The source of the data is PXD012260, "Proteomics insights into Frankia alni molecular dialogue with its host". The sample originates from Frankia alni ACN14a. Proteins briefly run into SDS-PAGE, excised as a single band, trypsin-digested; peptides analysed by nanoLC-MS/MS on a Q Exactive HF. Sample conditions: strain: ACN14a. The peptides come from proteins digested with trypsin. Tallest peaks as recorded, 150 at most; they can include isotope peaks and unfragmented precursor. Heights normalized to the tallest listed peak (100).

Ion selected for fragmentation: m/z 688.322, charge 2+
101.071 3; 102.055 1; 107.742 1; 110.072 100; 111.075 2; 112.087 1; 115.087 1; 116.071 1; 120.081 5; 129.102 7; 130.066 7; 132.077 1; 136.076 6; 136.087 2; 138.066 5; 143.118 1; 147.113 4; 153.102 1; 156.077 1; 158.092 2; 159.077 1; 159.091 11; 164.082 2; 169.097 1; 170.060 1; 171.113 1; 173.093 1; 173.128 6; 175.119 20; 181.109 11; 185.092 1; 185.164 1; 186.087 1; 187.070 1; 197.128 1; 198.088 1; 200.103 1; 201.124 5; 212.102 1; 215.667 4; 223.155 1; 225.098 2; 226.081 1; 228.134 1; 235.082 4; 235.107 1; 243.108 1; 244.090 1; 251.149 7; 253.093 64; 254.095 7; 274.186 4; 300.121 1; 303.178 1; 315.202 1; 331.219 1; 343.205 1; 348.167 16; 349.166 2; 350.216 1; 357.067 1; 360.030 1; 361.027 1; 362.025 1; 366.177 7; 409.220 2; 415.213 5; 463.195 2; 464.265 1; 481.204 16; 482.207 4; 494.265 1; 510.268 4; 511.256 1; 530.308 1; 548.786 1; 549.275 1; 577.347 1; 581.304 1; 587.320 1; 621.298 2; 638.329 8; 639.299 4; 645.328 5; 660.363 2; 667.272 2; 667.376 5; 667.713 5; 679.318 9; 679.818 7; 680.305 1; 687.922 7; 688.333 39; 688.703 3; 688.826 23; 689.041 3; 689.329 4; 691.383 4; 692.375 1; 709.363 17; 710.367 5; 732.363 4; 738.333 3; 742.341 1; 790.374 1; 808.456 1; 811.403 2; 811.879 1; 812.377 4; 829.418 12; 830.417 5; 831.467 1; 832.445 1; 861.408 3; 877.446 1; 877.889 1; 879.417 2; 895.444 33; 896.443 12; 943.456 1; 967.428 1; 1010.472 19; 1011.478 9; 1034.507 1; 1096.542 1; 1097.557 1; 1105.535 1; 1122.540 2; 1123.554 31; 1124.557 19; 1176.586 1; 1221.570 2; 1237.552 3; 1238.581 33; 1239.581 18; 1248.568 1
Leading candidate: HDLDWAQTYAR
ID confidence: near certain
Monoisotopic mass: 1374.6317 Da
Species: Frankia alni
Explained peaks: y1+ at 175.119, y3+ at 409.220, y4+ at 510.268, y5+ at 638.329, y6+ at 709.363, y7+ at 895.444, y8+ at 1010.472, y9+ at 1123.554, y10+ at 1238.581, b2+ at 253.093, b3+ at 366.177, b4+ at 481.204, b8+ at 967.428, y1-NH3+ at 158.092, y5-NH3+ at 621.298, y9-H2O+ at 1105.535, b2-H2O+ at 235.082, b3-H2O+ at 348.167, b4-H2O+ at 463.195, a2+ at 225.098, p-H2O++ at 679.318, internal AQ at 200.103, internal YA at 235.107, imm. Q at 101.071, imm. H at 110.072, imm. R-NH3 at 112.087, imm. Y at 136.076, imm. W at 159.091, imm. H iso1 at 111.075, b2+ iso1 at 254.095, b3-H2O+ iso1 at 349.166, b4+ iso1 at 482.207, p-H2O++ iso1 at 679.818, y6+ iso1 at 710.367, y7+ iso1 at 896.443, y8+ iso1 at 1011.478, y9+ iso1 at 1124.557, y10+ iso1 at 1239.581
Probably mixed in: LHVNLNWNQNPSGGQQQK/3 at m/z 688.01, with y1+ at 147.113, b2+ at 251.149, b4+ at 464.265, b5+ at 577.347, y6+ at 645.328, y7+ at 732.363, y8+ at 829.418, y9+ at 943.456